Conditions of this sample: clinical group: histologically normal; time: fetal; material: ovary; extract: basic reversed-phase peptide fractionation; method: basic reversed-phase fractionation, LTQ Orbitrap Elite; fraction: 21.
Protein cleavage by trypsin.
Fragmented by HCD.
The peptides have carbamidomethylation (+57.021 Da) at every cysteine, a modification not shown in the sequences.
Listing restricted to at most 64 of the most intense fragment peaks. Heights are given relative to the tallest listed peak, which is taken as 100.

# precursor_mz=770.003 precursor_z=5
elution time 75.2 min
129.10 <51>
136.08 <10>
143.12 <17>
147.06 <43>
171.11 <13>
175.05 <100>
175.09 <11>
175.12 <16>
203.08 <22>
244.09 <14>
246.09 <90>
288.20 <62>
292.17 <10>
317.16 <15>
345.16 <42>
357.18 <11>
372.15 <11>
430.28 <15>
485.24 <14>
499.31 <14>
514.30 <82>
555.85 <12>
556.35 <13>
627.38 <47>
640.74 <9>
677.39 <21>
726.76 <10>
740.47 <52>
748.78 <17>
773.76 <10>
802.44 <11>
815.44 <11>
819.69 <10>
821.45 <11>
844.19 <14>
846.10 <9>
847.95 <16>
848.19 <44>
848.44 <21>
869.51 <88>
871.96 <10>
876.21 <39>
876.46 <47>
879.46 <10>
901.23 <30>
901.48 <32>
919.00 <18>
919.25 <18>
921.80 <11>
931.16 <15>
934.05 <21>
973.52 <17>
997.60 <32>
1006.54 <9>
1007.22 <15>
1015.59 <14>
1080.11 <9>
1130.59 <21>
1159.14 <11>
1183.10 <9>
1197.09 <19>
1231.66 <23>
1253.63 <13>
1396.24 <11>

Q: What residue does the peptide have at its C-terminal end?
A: Arginine, written R.

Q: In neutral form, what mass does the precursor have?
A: From (m/z − 1.00728) × 5 we get 3844.979 Da.

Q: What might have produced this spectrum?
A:
1) [Carbamyl]-MAVLNEQVKEAEGSSAEYKKEIEELKELLPEIR (confidence 0.99)

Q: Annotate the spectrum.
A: y1 175.12, y2 288.20, y4 514.30, y5 627.38, y6 740.47, y7 869.51, y8 997.60, y8^2+ 499.31, y9^2+ 555.85, y15^2+ 934.05, y16^2+ 1015.59, y16^3+ 677.39, y17^2+ 1080.11, y19^2+ 1159.14, y25^3+ 973.52, y26^3+ 1006.54, b1 175.05, b2 246.09, b3 345.16, a1 147.06, a3 317.16, internal AV-CO 143.12, internal AV 171.11, internal NE 244.09, internal YK 292.17, internal LNE 357.18, internal NEQ 372.15, internal LNEQ 485.24, imm. Y 136.08, y9^2+ isotope 556.35

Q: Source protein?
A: Nuclear autoantigenic sperm protein (NASP, P49321), residues 618 to 650.

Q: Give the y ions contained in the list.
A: y1, y2, y4, y5, y6, y7, y8, y9, y15, y16, y17, y19, y25 and y26.

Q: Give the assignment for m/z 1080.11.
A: The ion y17^2+ accounts for m/z 1080.11: the last 17 residues (EYKKEIEELKELLPEIR), charge 2+.